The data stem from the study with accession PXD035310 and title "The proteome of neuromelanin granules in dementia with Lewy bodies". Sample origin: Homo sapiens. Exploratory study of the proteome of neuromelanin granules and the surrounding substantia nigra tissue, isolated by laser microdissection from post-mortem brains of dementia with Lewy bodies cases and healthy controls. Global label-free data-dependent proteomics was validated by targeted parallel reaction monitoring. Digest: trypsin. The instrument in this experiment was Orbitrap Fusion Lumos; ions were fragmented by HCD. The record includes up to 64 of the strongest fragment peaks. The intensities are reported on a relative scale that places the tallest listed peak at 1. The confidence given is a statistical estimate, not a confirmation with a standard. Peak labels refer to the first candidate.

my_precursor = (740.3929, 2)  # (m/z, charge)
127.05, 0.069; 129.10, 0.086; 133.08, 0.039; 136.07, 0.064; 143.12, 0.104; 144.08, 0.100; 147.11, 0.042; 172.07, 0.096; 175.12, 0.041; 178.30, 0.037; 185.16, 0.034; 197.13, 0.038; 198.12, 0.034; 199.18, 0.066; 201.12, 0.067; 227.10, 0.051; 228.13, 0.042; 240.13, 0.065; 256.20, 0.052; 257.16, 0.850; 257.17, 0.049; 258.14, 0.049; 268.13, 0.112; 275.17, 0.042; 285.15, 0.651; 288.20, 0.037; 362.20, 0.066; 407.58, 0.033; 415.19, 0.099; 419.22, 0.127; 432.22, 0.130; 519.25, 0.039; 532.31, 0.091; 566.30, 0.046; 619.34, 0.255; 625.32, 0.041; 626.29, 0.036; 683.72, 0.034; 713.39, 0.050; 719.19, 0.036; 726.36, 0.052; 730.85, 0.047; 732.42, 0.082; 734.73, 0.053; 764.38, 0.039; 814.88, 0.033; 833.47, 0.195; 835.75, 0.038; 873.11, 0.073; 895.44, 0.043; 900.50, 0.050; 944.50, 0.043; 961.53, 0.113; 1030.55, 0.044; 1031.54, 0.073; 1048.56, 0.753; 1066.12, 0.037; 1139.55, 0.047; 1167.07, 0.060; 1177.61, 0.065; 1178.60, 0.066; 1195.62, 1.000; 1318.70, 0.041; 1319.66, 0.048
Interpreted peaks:
147.11: y1
275.17: y2
362.20: y3
419.22: y4
532.31: y5
619.34: y6
732.42: y7
833.47: y8
961.53: y9
1048.56: y10
1195.62: y11
172.07: b1
285.15: b2
432.22: b3
519.25: b4
129.10: y1-H2O
258.14: y2-NH3
944.50: y9-NH3
1030.55: y10-H2O
1031.54: y10-NH3
1177.61: y11-H2O
1178.60: y11-NH3
268.13: b2-NH3
415.19: b3-NH3
144.08: a1
257.16: a2
201.12: int(LS)
Suggested sequence: [Carbamidomethyl]-NLFSQTLSLGSQK (75%)
Precursor neutral mass: 1478.771 Da